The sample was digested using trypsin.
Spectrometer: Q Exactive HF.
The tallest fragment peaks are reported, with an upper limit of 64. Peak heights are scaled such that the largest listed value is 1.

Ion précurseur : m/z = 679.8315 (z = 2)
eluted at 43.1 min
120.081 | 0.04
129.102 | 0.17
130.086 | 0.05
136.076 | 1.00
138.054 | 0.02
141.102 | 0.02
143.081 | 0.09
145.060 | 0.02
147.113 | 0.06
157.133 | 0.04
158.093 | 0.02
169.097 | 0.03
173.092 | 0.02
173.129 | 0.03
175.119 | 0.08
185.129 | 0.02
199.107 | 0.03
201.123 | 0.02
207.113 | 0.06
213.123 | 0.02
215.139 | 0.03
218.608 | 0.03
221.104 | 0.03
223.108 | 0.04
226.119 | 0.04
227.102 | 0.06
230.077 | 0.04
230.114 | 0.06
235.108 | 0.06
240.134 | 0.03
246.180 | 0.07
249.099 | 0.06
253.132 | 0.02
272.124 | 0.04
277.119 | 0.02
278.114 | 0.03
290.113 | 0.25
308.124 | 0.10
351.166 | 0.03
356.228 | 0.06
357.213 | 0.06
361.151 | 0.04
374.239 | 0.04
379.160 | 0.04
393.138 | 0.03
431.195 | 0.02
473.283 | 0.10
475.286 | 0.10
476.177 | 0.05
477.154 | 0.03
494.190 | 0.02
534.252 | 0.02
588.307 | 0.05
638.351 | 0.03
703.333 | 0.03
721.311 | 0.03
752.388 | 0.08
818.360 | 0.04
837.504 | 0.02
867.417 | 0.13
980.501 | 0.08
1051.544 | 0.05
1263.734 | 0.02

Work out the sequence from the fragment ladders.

The 2+ precursor ion, m/z 679.8315, has neutral mass 1357.648 Da.

y ladder (C-terminus first), start = water + proton (19.018):
y1 147.113: +128.095 = K
y2 246.180: +99.067 = V
y3 374.239: +128.059 = Q
y4 475.286: +101.047 = T
y5 638.351: +163.065 = Y
y6 752.388: +114.037 = N
y7 867.417: +115.029 = D
y8 980.501: +113.084 = L/I
y9 1051.544: +71.043 = A
Subtracting the last y ion from MH+: 307.11 = unidentified residues

b series from the N-terminal end, starting value H+ (1.007):
b2 145.060: +144.053 = a gap consistent with G + S
b3 308.124: +163.064 = Y
b4 379.160: +71.036 = A
b 721.311: +342.151 = unidentified residues

Together the steps give (144.053 Da)YALDNYTQVK, with each open stretch written as its mass. L stands for leucine or isoleucine, which have the same mass.

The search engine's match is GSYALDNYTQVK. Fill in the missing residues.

The gap of 144.053 is GS, calculated 144.053.
Total: 1357.651 Da calculated, 1357.648 Da from the precursor.

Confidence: 0.99
Peak annotations:
  129.102 y1-H2O
  130.086 y1-NH3
  136.076 immonium Y
  145.060 b2
  147.113 y1
  157.133 AL-CO internal
  185.129 AL internal
  207.113 YA-CO internal
  230.077 DN internal
  230.114 TQ internal
  235.108 YA internal
  246.180 y2
  278.114 NY internal
  290.113 b3-H2O
  308.124 b3
  351.166 a4
  356.228 y3-H2O
  357.213 y3-NH3
  361.151 b4-H2O
  374.239 y3
  379.160 b4
  393.138 DNY internal
  475.286 y4
  494.190 DNYT internal
  638.351 y5
  721.311 b7
  752.388 y6
  867.417 y7
  980.501 y8
  1051.544 y9